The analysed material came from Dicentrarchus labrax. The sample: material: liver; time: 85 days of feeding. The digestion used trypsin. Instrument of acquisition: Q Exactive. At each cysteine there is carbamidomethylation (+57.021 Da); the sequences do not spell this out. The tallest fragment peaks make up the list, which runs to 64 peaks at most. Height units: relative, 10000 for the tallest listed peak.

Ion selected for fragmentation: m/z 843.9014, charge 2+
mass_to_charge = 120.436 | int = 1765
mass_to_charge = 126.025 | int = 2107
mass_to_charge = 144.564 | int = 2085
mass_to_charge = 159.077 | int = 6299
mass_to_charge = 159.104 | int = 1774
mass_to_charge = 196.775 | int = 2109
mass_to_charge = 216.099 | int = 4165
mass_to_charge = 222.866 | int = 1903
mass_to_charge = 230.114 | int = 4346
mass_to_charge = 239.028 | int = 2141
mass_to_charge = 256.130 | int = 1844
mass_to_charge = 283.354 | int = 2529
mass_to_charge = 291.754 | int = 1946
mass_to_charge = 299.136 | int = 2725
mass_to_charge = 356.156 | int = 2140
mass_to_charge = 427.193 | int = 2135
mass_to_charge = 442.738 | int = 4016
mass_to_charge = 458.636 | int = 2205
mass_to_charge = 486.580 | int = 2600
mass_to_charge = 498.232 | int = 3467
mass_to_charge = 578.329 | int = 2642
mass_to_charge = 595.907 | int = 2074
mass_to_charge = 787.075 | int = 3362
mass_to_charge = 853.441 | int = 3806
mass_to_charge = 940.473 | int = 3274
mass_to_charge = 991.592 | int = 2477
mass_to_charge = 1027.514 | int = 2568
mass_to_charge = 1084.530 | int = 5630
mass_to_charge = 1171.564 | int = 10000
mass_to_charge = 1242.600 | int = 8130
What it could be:
1. TGASQASGSSSTSFGNLK [99%]
Modifications: none | Formula: C68H111N21O29 | Theoretical neutral mass: 1685.7857 Da | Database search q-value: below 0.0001 | Neutral mass: 1685.788 Da | Order taken from the database: T1-G2, S4-Q5, S11-S13, F14-K18
Ions assigned:
159.077  b(2)
216.099  int(SQ)
230.114  b(3)
299.136  b(4)-H2O
427.193  b(5)-H2O
498.232  b(6)-H2O
578.329  y(5)
853.441  y(8)
940.473  y(9)
1027.514  y(10)
1084.530  y(11)
1171.564  y(12)
1242.600  y(13)